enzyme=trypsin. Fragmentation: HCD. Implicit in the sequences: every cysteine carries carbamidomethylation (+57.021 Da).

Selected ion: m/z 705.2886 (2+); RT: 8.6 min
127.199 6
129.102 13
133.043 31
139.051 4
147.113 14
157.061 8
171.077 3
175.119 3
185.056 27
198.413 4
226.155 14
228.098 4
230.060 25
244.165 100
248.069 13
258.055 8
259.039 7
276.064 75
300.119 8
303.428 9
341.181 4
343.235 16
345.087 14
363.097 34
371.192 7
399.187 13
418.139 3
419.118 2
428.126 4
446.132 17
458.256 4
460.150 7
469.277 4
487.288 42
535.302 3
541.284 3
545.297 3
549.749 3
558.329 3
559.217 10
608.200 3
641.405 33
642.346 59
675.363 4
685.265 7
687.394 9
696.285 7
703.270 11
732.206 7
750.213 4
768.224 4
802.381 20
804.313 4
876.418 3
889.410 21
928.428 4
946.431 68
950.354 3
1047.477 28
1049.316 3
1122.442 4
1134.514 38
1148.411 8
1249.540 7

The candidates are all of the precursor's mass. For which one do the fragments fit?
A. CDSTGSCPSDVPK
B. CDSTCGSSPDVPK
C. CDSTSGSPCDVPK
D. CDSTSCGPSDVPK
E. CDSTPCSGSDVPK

Candidate A.

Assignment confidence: very high, 99%
Peaks accounted for:
  147.113 y1
  244.165 y2
  343.235 y3
  458.256 y4
  545.297 y5
  642.346 y6
  802.381 y7
  889.410 y8
  946.431 y9
  1047.477 y10
  1134.514 y11
  1249.540 y12
  276.064 b2
  363.097 b3
  608.200 b6
  768.224 b7
  129.102 y1-H2O
  226.155 y2-H2O
  928.428 y9-H2O
  258.055 b2-H2O
  345.087 b3-H2O
  446.132 b4-H2O
  750.213 b7-H2O
  1049.316 b10-H2O
  1148.411 b11-H2O
  133.043 a1
  248.069 a2
  696.285 p-H2O^2
  300.119 int. PSD
  399.187 int. PSDV
  460.150 int. CPSD